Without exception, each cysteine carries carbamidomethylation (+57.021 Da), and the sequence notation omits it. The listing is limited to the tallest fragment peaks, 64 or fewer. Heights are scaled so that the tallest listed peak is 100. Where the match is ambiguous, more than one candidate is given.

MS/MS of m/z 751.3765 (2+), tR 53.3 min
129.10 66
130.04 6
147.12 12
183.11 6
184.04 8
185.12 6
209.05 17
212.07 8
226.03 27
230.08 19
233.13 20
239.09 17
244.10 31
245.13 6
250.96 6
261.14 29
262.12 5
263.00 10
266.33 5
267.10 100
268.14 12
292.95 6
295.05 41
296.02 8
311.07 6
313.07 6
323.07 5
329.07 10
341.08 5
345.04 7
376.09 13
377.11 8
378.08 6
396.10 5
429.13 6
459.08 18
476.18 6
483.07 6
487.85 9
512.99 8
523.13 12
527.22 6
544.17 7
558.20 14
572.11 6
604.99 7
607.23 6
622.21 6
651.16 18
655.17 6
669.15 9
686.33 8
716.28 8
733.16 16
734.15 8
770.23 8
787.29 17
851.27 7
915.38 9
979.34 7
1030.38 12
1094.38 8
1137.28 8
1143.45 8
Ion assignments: y1-H2O+ at 129.10; y1+ at 147.12; y2-NH3+ at 244.10; y2+ at 261.14; a2+ at 267.10; b2+ at 295.05; y3+ at 376.09; y4+ or b4+ at 523.13; y5+ at 622.21; b5+ at 651.16; y6-NH3+ at 733.16; y6-NH3+ isotope at 734.15; y7+ at 851.27; y9+ at 1094.38
Interpretation: FFIDKTQVM[Oxidation]DNK (0.99)
Mass error: +6.8 ppm
Intensity explained: 45%
Order not shown by the fragments: D4-K5, T6-Q7, V8-M9

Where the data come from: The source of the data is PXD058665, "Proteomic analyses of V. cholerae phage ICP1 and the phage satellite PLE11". Species listed for the study: Vibrio cholerae O1 biovar El Tor str. N16961 and Vibrio phage ICP1_2006_E. Sample conditions: strain: ICP1_2006_Dha_E deltaCRISPR deltacas2-3; material: purified ICP1 virions; genotype: PLE-negative host; treatment: infection with ICP1_2006_Dha_E deltaCRISPR deltacas2-3 at MOI 2.5. Enzyme used for proteolysis: trypsin. Instrument: Orbitrap Fusion Lumos, HCD. Fragment m/z values are accurate only to about 0.5.